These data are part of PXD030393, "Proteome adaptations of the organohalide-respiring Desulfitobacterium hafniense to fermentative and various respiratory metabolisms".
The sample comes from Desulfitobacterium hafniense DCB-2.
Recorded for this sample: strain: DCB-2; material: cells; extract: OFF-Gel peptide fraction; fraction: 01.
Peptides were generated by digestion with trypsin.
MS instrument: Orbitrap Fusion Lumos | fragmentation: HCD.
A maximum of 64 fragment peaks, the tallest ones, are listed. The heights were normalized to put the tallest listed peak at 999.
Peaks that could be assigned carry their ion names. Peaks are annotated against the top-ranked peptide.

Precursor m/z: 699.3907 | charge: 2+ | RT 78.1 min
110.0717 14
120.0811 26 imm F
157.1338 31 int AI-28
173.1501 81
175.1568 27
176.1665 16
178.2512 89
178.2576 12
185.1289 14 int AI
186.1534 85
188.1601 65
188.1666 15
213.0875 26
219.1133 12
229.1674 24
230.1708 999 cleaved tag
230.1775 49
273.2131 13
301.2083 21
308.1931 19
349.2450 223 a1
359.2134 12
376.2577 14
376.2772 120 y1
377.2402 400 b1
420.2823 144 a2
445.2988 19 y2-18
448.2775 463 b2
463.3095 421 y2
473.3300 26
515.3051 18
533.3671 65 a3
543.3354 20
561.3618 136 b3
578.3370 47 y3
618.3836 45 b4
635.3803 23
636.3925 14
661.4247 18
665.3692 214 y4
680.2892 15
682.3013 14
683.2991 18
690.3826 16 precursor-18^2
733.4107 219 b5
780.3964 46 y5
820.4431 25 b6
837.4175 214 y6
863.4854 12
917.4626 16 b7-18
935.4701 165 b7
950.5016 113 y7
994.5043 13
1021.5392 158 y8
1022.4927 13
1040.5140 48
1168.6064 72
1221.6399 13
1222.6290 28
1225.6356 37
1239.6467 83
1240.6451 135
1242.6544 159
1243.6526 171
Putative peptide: [TMT6plex]-FAIGDSDSK[TMT6plex]
Confidence: firm
PTMs: a TMT 6/10/11-plex tag on the N-terminus and a TMT 6/10/11-plex tag on K9; Molecular formula: C56[13C]8H102N12[15N]2O20; Calculated mass: 1396.7604 Da; Precursor mass error: +4.6 ppm; Precursor neutral mass: 1396.767 Da; Peptide ends: one end was not made by the enzyme; Order not shown by the fragments: none